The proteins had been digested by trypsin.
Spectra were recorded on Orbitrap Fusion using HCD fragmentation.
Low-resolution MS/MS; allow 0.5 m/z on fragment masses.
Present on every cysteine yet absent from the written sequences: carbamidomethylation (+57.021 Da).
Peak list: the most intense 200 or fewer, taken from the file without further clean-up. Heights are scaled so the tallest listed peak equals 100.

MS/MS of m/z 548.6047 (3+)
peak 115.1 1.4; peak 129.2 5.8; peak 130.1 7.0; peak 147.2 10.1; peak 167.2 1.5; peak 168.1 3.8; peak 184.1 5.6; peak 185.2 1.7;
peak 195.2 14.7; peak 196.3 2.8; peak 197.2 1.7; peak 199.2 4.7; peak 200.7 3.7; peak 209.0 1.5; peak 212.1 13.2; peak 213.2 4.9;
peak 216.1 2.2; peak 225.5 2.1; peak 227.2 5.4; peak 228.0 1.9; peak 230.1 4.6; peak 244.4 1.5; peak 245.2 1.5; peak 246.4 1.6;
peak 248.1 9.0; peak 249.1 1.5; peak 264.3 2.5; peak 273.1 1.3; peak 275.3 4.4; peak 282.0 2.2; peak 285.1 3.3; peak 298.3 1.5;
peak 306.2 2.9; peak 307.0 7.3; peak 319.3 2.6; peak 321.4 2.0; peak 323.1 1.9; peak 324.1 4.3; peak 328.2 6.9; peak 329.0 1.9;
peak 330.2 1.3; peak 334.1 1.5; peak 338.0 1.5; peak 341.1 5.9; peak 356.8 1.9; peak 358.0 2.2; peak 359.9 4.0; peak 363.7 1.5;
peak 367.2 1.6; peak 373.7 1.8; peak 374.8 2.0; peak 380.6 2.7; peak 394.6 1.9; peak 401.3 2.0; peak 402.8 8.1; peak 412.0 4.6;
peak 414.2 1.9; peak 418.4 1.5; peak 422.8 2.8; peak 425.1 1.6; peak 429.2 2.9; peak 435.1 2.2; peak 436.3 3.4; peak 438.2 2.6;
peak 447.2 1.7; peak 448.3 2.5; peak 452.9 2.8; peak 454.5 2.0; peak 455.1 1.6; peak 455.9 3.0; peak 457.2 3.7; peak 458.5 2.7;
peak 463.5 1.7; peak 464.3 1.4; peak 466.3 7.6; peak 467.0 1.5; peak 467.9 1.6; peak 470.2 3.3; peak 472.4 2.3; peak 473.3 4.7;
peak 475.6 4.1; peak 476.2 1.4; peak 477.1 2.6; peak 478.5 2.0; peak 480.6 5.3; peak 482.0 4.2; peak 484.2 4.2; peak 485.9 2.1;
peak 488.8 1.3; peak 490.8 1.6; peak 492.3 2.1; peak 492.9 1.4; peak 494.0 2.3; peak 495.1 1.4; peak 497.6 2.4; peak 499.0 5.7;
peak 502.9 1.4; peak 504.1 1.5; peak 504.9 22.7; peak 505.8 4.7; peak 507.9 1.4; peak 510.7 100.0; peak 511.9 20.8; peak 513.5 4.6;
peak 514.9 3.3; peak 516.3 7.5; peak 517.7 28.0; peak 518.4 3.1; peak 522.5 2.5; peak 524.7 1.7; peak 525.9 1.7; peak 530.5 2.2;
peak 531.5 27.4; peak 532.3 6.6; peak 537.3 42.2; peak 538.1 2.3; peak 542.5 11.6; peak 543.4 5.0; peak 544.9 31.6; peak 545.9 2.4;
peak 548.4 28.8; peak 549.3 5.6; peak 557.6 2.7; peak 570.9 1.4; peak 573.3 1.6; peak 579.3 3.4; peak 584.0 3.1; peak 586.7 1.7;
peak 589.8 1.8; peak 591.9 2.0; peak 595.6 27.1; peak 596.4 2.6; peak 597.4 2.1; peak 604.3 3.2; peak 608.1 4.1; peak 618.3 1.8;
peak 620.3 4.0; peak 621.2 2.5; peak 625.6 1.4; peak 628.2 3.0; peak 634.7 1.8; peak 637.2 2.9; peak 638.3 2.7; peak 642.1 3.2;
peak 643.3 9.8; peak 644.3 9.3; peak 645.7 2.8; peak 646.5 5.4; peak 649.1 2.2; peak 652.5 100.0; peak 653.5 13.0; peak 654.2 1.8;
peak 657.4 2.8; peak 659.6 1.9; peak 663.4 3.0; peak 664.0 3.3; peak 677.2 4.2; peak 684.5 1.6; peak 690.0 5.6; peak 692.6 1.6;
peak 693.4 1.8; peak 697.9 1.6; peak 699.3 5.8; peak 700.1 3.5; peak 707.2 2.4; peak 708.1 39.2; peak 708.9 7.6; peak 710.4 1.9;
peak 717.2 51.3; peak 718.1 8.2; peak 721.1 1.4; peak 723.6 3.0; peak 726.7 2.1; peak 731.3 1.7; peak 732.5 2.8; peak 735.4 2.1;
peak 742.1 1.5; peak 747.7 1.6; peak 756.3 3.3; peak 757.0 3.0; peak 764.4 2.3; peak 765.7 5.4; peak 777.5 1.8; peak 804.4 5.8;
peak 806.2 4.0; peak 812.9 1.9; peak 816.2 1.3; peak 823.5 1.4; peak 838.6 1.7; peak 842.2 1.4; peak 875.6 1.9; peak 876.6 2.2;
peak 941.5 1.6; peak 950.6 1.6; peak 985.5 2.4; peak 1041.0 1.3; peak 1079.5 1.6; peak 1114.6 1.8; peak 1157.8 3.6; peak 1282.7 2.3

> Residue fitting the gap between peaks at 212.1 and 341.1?
For a gap of 129.0, the match is glutamate (E), with residue mass 129.0.

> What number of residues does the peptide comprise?
It has 16 residues.

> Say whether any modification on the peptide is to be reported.
No reportable modification.

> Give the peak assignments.
mz,ion
147.2,y1
195.2,b2-NH3
212.1,b2
248.1,y2
319.3,y3
341.1,b3
402.8,y8 2+
448.3,y4
510.7,y15 3+
544.9,y11 2+
595.6,y12 2+
620.3,y6
643.3,y13-H2O 2+
652.5,y13 2+
708.1,y14-H2O 2+
717.2,y14 2+
804.4,y8

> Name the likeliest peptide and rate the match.
NPENTGRAPSATEATK (confidence 99%)

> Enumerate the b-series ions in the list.
b2 and b3.

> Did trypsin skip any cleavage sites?
Missed after R7; count 1.